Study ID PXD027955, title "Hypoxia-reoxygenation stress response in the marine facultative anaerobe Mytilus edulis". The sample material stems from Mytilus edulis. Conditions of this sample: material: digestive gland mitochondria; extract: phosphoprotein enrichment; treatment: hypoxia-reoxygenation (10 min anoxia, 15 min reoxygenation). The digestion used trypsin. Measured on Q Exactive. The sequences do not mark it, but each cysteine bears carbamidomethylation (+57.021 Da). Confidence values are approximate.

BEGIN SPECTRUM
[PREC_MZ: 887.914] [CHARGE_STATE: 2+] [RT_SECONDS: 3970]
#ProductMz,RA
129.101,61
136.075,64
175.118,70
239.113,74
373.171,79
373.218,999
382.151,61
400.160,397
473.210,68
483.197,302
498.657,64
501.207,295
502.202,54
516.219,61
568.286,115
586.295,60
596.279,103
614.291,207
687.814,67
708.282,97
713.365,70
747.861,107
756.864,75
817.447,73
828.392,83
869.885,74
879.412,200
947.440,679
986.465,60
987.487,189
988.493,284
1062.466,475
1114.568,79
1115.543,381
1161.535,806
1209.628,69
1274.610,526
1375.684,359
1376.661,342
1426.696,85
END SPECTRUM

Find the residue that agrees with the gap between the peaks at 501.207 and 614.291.
The residue mass of leucine or isoleucine (L/I) is 113.084, which matches the gap of 113.084.

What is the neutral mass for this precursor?
1773.813 Da, calculated as (m/z − 1.00728) × 2.

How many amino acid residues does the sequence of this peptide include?
16 amino acid residues.

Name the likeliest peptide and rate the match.
FDHTIVDGTATEDPTR - 99%

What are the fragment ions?
175.118 (y1 +R); 373.218 (y3 +PT); 947.440 (y9); 1062.466 (y10 +D); 1161.535 (y11 +V); 1274.610 (y12 +I); 756.864 (y14^2 +HT); 400.160 (b3 +FDH); 501.207 (b4 +T); 614.291 (b5 +I); 713.365 (b6 +V); 828.392 (b7 +D); 747.861 (y14-H2O^2); 382.151 (b3-H2O); 483.197 (b4-H2O); 596.279 (b5-H2O); 473.210 (a4); 586.295 (a5); 239.113 (internal-HT); 373.171 (internal-VDGT)

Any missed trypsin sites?
It has none.

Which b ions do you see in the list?
b3, b4, b5, b6 and b7.

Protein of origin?
Eukaryotic translation initiation factor 3 subunit C (MEDL_54855, A0A8S3UKB2), residues 423 to 438 (shared; other genes: 1).

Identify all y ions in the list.
y1, y3, y9, y10, y11, y12 and y14.